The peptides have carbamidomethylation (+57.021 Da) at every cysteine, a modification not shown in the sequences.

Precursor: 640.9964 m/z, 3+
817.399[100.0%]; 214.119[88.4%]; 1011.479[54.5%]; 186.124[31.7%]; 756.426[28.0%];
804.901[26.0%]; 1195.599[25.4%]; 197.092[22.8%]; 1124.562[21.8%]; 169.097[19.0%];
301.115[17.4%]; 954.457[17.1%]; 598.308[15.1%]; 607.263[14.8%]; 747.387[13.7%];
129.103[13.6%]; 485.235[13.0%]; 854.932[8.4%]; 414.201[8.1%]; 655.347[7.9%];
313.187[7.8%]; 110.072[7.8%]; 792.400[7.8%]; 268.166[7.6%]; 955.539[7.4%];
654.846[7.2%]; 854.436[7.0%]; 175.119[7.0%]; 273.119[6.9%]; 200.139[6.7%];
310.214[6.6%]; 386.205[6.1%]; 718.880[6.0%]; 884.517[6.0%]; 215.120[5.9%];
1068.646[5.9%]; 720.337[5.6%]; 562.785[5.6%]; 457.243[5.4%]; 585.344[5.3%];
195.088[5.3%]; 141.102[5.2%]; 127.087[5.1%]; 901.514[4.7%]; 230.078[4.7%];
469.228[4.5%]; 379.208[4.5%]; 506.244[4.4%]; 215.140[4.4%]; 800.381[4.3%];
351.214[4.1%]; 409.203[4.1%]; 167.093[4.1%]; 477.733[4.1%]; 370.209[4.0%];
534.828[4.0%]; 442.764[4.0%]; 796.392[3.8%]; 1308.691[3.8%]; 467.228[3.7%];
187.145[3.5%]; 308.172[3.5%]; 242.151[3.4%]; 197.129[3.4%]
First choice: VNVN(+0.98)GGAIAIGHPIGCSGAR (near certain, 99%)
PTMs: deamidation on N4 | Backbone bonds with an ion: 12 of 19 | Species: Clostridioides difficile | Measured neutral mass: 1919.967 Da | Order not shown by the fragments: V1-N2, G6-A7, P13-I14, G15-A19
Annotation:
* 110.072 = H immonium
* 167.093 = int. GH-CO
* 175.119 = y1
* 186.124 = a2
* 195.088 = int. GH
* 197.092 = b2-NH3
* 214.119 = b2
* 215.120 = b2 iso1
* 230.078 = int. N(+0.98)GG
* 242.151 = int. GAI
* 268.166 = int. PIG
* 301.115 = int. N(+0.98)GGA
* 308.172 = int. IGH
* 313.187 = b3
* 379.208 = int. AIGH
* 409.203 = y8++
* 457.243 = a5
* 467.228 = b5-H2O
* 477.733 = y9++
* 485.235 = b5
* 506.244 = y10++
* 562.785 = y11++
* 598.308 = y12++
* 607.263 = y6
* 654.846 = y13++
* 655.347 = y13++ iso1
* 718.880 = y15++
* 747.387 = y16++
* 796.392 = y17-NH3++
* 804.901 = y17++
* 817.399 = y8
* 854.436 = y18++
* 854.932 = y18++ iso1
* 954.457 = y9
* 1011.479 = y10
* 1124.562 = y11
* 1195.599 = y12
* 1308.691 = y13

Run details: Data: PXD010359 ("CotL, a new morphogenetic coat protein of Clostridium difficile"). Sample source (organism): Clostridioides difficile 630. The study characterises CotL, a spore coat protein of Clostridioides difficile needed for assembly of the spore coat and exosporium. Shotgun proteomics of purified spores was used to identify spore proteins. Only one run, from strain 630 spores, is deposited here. Experimental condition: strain: 630; material: spores; extract: total spore proteins, urea 8 M. Proteins were digested with trypsin. MS/MS on Q Exactive HF, fragmentation by HCD.